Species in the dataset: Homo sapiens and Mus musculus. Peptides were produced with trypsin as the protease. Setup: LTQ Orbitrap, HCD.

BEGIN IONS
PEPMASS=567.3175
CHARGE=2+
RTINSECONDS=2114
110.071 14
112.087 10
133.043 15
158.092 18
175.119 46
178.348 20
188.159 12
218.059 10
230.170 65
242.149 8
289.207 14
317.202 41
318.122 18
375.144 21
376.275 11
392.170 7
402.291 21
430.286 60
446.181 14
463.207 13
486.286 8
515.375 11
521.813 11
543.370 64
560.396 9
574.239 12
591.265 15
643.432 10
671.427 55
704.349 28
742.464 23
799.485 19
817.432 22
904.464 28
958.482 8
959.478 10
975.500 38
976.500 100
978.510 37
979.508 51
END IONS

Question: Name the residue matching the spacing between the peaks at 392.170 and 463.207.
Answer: The residue mass of alanine (A) is 71.037, which matches the gap of 71.037.

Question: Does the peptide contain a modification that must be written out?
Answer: Yes. Reportable: a TMT 6/10/11-plex tag on the N-terminus and carbamidomethylation on C7.

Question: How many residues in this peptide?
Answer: Number of residues: 8.

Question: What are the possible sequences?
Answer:
* [TMT6plex]-SIIQAGC[Carbamidomethyl]R (prob. 99%)

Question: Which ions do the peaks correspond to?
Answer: 112.087 R-NH3 immonium | 133.043 C(cam) immonium | 158.092 y(1)-NH3 | 175.119 y(1) | 218.059 int GC[Carbamidomethyl] | 230.170 tag ion | 242.149 int IQ | 289.207 a(1) | 317.202 b(1) | 318.122 y(2)-NH3 | 375.144 y(3)-NH3 | 392.170 y(3) | 402.291 a(2) | 430.286 b(2) | 446.181 y(4)-NH3 | 463.207 y(4) | 515.375 a(3) | 543.370 b(3) | 574.239 y(5)-NH3 | 591.265 y(5) | 643.432 a(4) | 671.427 b(4) | 704.349 y(6) | 742.464 b(5) | 799.485 b(6) | 817.432 y(7)